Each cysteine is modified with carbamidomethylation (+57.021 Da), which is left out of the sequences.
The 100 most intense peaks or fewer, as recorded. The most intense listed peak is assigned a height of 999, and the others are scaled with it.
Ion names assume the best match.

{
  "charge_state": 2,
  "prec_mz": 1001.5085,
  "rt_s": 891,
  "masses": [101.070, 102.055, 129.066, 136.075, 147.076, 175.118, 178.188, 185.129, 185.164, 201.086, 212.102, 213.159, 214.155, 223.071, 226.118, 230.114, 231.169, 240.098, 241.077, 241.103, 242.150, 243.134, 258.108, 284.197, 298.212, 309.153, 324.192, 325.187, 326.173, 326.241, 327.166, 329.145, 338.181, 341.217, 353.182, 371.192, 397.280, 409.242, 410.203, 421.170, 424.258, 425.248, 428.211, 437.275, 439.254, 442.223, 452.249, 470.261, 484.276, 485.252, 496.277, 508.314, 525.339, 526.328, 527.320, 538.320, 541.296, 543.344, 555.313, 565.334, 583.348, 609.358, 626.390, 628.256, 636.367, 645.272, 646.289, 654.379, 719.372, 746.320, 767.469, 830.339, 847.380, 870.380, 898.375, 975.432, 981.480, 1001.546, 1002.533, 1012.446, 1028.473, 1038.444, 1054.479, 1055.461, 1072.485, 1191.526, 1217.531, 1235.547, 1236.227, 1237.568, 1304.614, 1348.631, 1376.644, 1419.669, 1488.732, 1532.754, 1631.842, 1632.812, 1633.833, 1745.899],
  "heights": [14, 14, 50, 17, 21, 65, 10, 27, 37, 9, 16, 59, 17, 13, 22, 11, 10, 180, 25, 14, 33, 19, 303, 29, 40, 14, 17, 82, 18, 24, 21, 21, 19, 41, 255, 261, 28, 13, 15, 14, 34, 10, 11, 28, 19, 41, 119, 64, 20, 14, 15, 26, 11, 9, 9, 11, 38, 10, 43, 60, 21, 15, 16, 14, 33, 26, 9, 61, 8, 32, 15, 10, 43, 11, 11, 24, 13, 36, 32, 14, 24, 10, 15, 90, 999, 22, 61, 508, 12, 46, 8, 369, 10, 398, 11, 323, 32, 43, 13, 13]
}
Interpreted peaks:
Imm-Q 101.070
a1 102.055
Imm-Y 136.075
y1 175.118
internal LA 185.129
internal LV-CO 185.164
internal LV 213.159
internal QL-CO 214.155
internal PQ 226.118
a2 230.114
b2-H2O 240.098
b2-NH3 241.077
b2-H2O isotope 241.103
internal QL 242.150
b2 258.108
internal VLA 284.197
internal LAL 298.212
internal PQT-H2O 309.153
internal LVL 326.241
internal PQT 327.166
y2 338.181
internal QLV 341.217
b3-H2O 353.182
b3 371.192
internal LVLA 397.280
internal PQTT 428.211
b4-H2O 452.249
b4 470.261
y3 485.252
b5-H2O 565.334
b5 583.348
a6 626.390
y4-NH3 628.256
b6-H2O 636.367
y4 645.272
b6 654.379
y5 746.320
b7 767.469
y6-NH3 830.339
y6 847.380
y7 975.432
y8-H2O 1054.479
y8-NH3 1055.461
y8 1072.485
y9-H2O 1217.531
y9 1235.547
y10 1348.631
y11 1419.669
y12 1532.754
Peptide call: EQLVLALYPQTTCFYR (confidence 99%)
Mods: only the fixed ones; Chemical formula: C92H140N22O26S; Calculated mass: 2001.0030 Da; Error: -0.3 ppm; Matched intensity: 82%; Bonds covered: 14 of 15; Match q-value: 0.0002

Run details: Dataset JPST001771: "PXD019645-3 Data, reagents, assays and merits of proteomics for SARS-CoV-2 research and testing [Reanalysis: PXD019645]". Recorded for this sample: material: cells. The proteins were cleaved with trypsin. The instrument was Orbitrap Fusion Lumos.